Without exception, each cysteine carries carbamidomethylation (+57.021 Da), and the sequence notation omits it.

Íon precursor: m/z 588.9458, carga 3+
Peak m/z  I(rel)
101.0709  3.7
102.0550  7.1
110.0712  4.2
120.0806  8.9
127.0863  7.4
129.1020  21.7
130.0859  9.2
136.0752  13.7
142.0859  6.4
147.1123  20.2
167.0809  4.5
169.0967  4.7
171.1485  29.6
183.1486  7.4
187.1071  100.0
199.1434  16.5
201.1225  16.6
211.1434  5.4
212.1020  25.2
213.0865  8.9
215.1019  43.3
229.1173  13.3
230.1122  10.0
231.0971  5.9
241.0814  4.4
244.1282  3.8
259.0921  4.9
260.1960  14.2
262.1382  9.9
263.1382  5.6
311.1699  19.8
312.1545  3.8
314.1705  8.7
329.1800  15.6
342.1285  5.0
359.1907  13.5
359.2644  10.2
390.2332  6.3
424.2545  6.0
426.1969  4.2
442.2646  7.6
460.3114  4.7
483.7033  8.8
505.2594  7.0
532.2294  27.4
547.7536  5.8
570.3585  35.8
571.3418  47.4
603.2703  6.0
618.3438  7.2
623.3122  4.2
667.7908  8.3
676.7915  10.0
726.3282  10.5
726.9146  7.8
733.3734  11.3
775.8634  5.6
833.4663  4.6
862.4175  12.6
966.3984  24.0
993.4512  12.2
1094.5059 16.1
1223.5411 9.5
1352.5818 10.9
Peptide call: DVVVEETMEDIDKDK (99%)
Modifications: none
Elemental formula: C73H121N17O31S
Calculated monoisotopic mass: 1763.8135 Da
Share of listed intensity explained: 56%
Bond coverage: 13 of 14
From protein: Reticulocalbin-3 (LOC116296008, A0A6P8HWS6)
Location: 208-222
Order taken from the database: D1-V2
Assigned peaks: 102.06: immonium E, 129.10: y1-H2O, 130.09: y1-NH3, 147.11: y1, 171.15: internal VV-CO, 187.11: a2, 199.14: internal VV, 201.12: internal VE-CO, 213.09: internal ET-H2O, 215.10: b2, 229.12: internal VE, 231.10: internal ET, 241.08: internal EE-H2O, 244.13: y2-H2O, 259.09: internal EE, 262.14: y2, 314.17: b3, 390.23: y3, 505.26: y4, 547.75: y9(2+), 603.27: y10-H2O(2+), 618.34: y5, 667.79: y11-H2O(2+), 676.79: y11(2+), 726.33: y12(2+), 733.37: y6, 775.86: y13(2+), 862.42: y7, 993.45: y8, 1094.51: y9, 1223.54: y10, 1352.58: y11

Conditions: Taxonomy: Actinia fragacea. Conditions of this sample: extract: SDT buffer protein extract, trypsin digest. Digestion enzyme: trypsin. The experiment used Q Exactive HF as its mass spectrometer.